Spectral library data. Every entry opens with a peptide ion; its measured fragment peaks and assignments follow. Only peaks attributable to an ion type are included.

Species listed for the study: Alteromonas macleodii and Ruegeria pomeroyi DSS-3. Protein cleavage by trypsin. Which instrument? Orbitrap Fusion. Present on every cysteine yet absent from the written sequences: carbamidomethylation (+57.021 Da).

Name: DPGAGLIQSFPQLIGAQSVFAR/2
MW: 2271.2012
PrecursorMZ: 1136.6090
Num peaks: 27
175.119 23 y1+
226.118 32 int(PGA)
242.149 56 int(AGL)
270.108 13 b3+
283.140 25 int(PGAG)
299.171 11 int(GAGL)
341.145 13 b4+
393.223 7 y3+
396.222 17 int(PGAGL)
398.165 20 b5+
483.253 21 a6+
511.250 55 b6+
624.333 32 b7+
752.385 15 b8+
835.440 34 y8+
839.420 11 b9+
948.524 21 y9+
986.490 14 b10+
987.490 14 b10+ isotope
1286.718 100 y12+
1433.770 16 y13+
1520.813 38 y14+
1521.810 39 y14+ isotope
1631.843 12 y15-NH3+
1648.873 44 y15+
1649.879 49 y15+ isotope
1761.941 21 y16+
Estimated confidence: very strong